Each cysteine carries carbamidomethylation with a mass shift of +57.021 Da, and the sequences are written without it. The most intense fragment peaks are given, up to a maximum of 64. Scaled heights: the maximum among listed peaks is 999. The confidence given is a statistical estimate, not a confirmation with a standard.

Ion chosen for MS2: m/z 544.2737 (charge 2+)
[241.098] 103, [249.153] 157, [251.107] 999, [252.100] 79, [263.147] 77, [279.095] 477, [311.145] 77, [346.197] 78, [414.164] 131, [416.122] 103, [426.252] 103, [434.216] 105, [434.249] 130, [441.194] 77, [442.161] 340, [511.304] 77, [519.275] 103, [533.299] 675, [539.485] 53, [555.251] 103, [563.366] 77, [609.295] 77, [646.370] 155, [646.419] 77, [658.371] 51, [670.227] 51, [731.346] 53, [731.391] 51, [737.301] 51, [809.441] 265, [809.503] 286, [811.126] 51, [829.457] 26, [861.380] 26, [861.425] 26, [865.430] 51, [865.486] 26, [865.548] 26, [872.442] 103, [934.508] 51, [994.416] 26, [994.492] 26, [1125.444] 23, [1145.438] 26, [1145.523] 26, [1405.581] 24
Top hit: DYYIVASTR (very strong, 99%)
PTMs: none | Chemical formula: C49H74N12O16 | Share of listed intensity explained: 57% | Cleavages seen: 4 of 8 | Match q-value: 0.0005 | Precursor neutral mass: 1086.533 Da
Fragment matches:
ion	m/z
y4	434.249
y5 +V	533.299
y6 +I	646.370
y7 +Y	809.441
b2 +DY	279.095
b3 +Y	442.161
b4 +I	555.251
a2	251.107
a3	414.164

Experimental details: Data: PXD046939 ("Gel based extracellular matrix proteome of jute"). Sampled organism(s): Corchorus olitorius. enzyme=trypsin. The instrument was TripleTOF 6600.